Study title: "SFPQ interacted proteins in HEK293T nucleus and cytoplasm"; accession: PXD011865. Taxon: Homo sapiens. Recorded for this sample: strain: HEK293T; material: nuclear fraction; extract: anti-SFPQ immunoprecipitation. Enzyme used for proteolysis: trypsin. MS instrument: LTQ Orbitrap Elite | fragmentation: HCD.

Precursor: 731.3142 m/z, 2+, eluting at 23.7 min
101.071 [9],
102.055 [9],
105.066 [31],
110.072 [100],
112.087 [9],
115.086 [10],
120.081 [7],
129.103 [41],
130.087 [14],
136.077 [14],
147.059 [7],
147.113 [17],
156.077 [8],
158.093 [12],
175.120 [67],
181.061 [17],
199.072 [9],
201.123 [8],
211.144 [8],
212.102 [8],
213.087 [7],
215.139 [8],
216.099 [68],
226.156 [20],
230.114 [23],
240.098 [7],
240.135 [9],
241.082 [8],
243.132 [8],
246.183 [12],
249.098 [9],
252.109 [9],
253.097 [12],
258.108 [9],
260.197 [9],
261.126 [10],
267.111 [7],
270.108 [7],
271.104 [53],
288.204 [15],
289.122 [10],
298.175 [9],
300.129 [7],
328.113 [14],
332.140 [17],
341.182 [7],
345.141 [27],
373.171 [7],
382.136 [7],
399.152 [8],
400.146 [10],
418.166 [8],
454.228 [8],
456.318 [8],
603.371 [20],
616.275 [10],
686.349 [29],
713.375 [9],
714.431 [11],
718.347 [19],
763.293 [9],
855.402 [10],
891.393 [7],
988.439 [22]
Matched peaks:
- 271.104: y2
- 400.146: y3
- 763.293: y6
- 891.393: y7
- 988.439: y8
- 216.099: b2
- 345.141: b3
- 253.097: y2-H2O
- 382.136: y3-H2O
- 199.072: b2-NH3
- 328.113: b3-NH3
- 341.182: internal-PKD
- 718.347: internal-PKDTFE
- 101.071: immonium Q
- 102.055: immonium E
- 110.072: immonium H
- 120.081: immonium F
Candidate peptides:
* SQEEPKDTFEHD	99%
Modified residues: none
Chemical formula: C61H88N16O26
Theoretical neutral mass: 1460.6056 Da
Matched intensity: 39%
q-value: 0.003
Species: Homo sapiens
Precursor neutral mass: 1460.614 Da
Specificity: one end was not made by the enzyme